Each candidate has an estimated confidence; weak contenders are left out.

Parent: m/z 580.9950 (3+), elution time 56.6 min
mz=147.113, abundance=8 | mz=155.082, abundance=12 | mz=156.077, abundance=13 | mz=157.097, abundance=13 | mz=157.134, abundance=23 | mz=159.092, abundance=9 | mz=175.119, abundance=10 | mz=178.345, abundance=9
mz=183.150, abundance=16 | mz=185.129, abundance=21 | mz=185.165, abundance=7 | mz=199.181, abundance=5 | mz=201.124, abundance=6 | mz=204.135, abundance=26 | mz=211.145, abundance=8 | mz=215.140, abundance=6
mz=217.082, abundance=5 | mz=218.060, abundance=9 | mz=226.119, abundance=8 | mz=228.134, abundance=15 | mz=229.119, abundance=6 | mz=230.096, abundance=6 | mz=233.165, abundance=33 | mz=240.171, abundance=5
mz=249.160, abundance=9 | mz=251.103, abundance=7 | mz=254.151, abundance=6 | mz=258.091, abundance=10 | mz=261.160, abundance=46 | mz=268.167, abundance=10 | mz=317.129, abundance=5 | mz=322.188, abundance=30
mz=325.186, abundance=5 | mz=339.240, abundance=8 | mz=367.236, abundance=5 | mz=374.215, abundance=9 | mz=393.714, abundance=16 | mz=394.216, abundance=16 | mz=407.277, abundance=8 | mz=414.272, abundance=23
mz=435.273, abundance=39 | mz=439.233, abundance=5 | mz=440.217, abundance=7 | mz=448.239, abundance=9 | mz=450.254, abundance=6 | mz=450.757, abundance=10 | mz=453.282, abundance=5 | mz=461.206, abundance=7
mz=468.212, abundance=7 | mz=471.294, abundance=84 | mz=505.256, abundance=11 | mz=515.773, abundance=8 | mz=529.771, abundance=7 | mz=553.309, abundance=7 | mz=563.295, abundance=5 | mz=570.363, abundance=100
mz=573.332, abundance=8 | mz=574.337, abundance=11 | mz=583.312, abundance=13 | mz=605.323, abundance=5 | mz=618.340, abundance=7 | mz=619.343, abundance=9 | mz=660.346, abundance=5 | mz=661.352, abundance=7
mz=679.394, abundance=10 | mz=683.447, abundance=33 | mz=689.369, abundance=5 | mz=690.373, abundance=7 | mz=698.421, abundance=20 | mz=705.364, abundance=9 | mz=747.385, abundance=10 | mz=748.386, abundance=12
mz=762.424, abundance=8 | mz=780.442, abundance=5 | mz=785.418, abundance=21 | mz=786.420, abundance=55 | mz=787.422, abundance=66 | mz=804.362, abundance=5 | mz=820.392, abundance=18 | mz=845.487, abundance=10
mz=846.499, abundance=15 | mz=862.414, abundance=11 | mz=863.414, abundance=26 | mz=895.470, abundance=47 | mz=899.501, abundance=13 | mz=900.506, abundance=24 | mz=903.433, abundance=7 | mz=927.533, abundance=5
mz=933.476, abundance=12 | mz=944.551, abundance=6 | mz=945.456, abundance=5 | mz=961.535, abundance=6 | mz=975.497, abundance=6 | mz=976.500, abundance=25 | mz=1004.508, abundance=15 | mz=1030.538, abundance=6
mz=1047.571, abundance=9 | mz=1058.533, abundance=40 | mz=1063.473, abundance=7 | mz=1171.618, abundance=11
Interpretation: LAHLPFTDYLVGPIGK
Match confidence: 0.99
Other contenders: none
Elemental formula: C84H129N19O21
Calculated monoisotopic mass: 1739.9610 Da
Precursor mass error: +1.2 ppm
Intensity explained: 39%
Bonds covered: 12 of 15
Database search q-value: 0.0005
Taxon: Arabidopsis thaliana
Assigned peaks: [(147.113, "y1"), (157.134, "a2"), (185.129, "b2"), (204.135, "y2"), (254.151, "internal VGP"), (268.167, "internal GPI"), (322.188, "b3"), (325.186, "internal GPIG"), (367.236, "internal LVGP"), (407.277, "a4"), (414.272, "y4"), (435.273, "b4"), (439.233, "b8-H2O 2+"), (448.239, "b8 2+"), (461.206, "internal PFTD"), (471.294, "y5"), (529.771, "b9 2+"), (570.363, "y6"), (679.394, "b6"), (683.447, "y7"), (780.442, "b7"), (895.470, "b8"), (961.535, "y9"), (1030.538, "a9"), (1058.533, "b9"), (1171.618, "b10")]

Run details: The sample was prepared from Arabidopsis thaliana. Conditions of this sample: material: whole seedlings; time: 11 days old. The enzyme used for digestion was trypsin. Data were collected with HCD fragmentation on Orbitrap Fusion Lumos.